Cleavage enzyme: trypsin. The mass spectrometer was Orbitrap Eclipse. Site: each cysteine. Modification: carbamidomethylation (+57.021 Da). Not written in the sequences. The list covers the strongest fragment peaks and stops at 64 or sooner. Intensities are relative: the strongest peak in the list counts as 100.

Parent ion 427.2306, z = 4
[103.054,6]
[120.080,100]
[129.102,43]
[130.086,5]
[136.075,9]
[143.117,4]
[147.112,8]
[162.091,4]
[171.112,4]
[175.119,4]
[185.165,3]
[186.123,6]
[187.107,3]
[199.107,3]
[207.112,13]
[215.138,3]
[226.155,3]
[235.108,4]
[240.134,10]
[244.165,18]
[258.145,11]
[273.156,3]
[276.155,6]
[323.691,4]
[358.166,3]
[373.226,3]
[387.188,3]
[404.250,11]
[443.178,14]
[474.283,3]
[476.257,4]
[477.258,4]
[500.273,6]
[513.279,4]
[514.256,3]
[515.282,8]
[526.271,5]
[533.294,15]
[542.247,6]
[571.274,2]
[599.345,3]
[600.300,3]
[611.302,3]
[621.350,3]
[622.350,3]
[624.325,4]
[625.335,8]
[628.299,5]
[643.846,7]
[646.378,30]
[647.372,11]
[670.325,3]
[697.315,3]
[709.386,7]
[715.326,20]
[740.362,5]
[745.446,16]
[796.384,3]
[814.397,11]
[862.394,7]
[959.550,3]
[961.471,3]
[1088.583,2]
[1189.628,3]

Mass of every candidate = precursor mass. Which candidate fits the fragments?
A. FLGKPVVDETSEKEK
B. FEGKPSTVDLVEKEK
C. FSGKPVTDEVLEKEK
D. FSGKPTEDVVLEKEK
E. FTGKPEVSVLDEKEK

Which one? D, FSGKPTEDVVLEKEK. Compare the matched b and y ions: 4 for A, 8 for B, 12 for C, 14 for D and 4 for E.

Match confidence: 99%
Peak identities: imm F (120.080), y1-H2O (129.102), y5 (646.378), y6 (745.446), y4 (533.294), internal PTED (443.178), a2 (207.112), y2-H2O (258.145), y3 (404.250), y4-H2O (515.282), y1 (147.112), b8 (862.394), y11 2+ (643.846), y2 (276.155), internal LEKE (500.273), internal PTEDV (542.247), internal GK (186.123), y1-NH3 (130.086), internal PT-CO (171.112), b2 (235.108), y5 2+ (323.691), internal SGK (273.156), y10 (1189.628), internal EKE (387.188), internal PT (199.107), y6 2+ (373.226), internal KP (226.155), b9 (961.471), y9 (1088.583)